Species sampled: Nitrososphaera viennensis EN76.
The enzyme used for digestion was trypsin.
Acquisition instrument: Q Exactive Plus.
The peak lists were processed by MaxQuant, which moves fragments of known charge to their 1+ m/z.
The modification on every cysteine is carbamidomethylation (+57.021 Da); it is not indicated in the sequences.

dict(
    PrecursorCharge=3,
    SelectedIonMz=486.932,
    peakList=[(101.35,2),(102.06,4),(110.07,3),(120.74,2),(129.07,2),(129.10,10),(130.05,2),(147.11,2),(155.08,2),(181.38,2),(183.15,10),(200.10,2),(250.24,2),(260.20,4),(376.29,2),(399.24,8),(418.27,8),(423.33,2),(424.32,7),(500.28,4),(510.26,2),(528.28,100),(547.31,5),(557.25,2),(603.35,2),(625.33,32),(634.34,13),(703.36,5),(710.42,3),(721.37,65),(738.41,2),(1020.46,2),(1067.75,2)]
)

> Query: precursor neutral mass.
1457.774 Da. Working: subtract the proton mass 1.00728 from the m/z, then multiply by 3.

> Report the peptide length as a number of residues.
The peptide is 13 residues long.

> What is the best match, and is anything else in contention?
RLEEPISSEGTLK (near certain)

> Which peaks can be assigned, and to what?
* 102.06 = imm E
* 129.10 = y1-H2O
* 147.11 = y1
* 260.20 = y2
* 399.24 = b3
* 418.27 = y4
* 500.28 = a4
* 510.26 = b4-H2O
* 528.28 = b4
* 547.31 = y5
* 625.33 = b5
* 634.34 = y6
* 703.36 = y7-H2O
* 710.42 = a6
* 721.37 = y7
* 738.41 = b6

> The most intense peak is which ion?
Ion: b4. m/z: 528.28. Corresponds to the first 4 residues (RLEE), charge 1+.

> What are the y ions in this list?
y1, y2, y4, y5, y6 and y7.

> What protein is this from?
Dihydroxy-acid dehydratase (ilvD, A0A060HN71), residues 368 to 380.

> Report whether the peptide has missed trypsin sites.
missed=1; after R1.